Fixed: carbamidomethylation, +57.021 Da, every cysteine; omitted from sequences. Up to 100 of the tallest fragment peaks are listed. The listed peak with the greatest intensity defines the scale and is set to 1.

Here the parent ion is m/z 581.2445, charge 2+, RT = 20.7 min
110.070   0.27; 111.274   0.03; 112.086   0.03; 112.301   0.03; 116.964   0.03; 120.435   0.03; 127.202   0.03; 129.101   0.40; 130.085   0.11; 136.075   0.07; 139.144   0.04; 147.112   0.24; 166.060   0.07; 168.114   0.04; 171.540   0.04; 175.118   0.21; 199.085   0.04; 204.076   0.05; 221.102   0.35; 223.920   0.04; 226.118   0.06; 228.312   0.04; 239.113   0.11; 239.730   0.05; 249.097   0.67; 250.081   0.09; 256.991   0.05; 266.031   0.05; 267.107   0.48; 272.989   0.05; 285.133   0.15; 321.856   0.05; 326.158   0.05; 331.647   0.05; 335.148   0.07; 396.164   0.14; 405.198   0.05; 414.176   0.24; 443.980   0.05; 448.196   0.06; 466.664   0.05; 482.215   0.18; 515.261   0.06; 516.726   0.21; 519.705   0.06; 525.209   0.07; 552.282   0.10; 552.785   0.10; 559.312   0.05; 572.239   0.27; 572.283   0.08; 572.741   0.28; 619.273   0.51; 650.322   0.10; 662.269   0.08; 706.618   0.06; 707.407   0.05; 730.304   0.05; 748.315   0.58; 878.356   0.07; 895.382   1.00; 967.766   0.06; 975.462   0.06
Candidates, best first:
1) EHFEHFCR (prob. 99%)
Modified residues: only the fixed ones
Monoisotopic mass: 1160.4822 Da
Mass error: -6.6 ppm
Intensity explained: 65%
Bond coverage: 7 of 7
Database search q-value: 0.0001
Species: Flavobacterium johnsoniae
Order taken from the database: none
Identified fragments: 175.12: y1, 335.15: y2, 482.22: y3, 619.27: y4, 748.32: y5, 895.38: y6, 448.20: y6^2, 516.73: y7^2, 267.11: b2, 414.18: b3, 730.30: y5-H2O, 878.36: y6-NH3, 249.10: b2-H2O, 396.16: b3-H2O, 525.21: b4-H2O, 662.27: b5-H2O, 239.11: a2, 572.24: precursor-H2O^2, 285.13: int. HF, 110.07: imm(H), 112.09: imm(R-NH3), 572.74: precursor-H2O^2 iso1

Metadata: The sample is from Flavobacterium johnsoniae UW101. The sample: strain: UW101; material: soluble fraction; extract: SDS-PAGE gel bands, trypsin digest. Cleavage enzyme: trypsin. For these measurements the instrument was Orbitrap Fusion Lumos.